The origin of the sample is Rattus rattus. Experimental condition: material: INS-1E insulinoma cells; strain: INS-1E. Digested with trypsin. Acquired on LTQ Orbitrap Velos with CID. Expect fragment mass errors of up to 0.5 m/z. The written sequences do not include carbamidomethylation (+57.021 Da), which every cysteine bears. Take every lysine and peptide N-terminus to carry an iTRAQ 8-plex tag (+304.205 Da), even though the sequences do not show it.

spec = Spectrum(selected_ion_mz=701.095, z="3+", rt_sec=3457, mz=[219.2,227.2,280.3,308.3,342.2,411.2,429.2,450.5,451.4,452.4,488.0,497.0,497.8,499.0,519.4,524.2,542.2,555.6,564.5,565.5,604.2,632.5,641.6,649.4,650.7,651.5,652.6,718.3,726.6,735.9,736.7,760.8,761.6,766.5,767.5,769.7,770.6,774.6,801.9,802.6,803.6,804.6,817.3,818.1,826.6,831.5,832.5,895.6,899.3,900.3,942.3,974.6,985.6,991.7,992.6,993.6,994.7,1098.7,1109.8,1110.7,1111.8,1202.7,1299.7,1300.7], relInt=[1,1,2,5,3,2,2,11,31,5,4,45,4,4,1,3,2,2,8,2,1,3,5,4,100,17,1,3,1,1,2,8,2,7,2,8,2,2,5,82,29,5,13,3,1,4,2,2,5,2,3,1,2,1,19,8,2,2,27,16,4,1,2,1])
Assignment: TLLGLPPLPEDSIK
Reliability: 0.99
Mods: only the fixed ones
Molecular formula: C83[13C]14H165N21[15N]2O27
Theoretical neutral mass: 2100.2656 Da
Explained intensity: 83%
Bond coverage: 9 of 13
Observed mass: 2100.263 Da
Assignments: 451.4 (y1); 564.5 (y2); 651.5 (y3); 766.5 (y4); 992.6 (y6); 497.0 (y6^2); 1202.7 (y8); 650.7 (y9^2); 632.5 (b3); 802.6 (b5); 450.5 (b6^2); 499.0 (b7^2); 1109.8 (b8); 555.6 (b8^2); 769.7 (b12^2); 641.6 (y9-H2O^2); 760.8 (b12-H2O^2); 817.3 (b13-H2O^2); 774.6 (a5); 452.4 (y1 iso1); 565.5 (y2 iso1); 652.6 (y3 iso1); 767.5 (y4 iso1); 803.6 (b5 iso1); 993.6 (y6 iso1); 1110.7 (b8 iso1)